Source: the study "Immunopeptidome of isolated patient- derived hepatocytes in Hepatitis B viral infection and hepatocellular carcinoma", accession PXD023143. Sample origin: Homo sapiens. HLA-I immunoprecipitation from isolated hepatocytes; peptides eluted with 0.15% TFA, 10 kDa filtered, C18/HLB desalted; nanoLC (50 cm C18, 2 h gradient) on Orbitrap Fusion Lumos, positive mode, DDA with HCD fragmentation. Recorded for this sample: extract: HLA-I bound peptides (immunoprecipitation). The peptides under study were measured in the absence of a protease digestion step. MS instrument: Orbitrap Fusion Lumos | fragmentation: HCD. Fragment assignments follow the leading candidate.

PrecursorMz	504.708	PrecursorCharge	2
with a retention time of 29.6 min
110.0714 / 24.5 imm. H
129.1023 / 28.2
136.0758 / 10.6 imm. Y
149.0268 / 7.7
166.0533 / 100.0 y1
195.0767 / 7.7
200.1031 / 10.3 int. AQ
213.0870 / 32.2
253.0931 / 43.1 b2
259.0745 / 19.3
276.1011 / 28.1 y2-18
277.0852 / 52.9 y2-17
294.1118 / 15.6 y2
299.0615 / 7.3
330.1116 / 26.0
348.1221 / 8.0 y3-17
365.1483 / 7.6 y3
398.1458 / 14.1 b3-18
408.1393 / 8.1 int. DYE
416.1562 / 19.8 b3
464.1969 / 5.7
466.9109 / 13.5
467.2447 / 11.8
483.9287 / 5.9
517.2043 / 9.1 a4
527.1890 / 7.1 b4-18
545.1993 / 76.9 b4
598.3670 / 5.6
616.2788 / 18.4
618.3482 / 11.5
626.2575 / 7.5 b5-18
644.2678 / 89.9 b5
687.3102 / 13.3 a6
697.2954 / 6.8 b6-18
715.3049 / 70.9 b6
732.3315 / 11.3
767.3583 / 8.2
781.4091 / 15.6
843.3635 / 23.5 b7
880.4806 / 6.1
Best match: HDYEVAQM(+15.99) (99%)
PTMs: oxidation on M8; Theoretical neutral mass: 1007.4018 Da; Matched intensity: 73%; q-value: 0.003; Precursor neutral mass: 1007.401 Da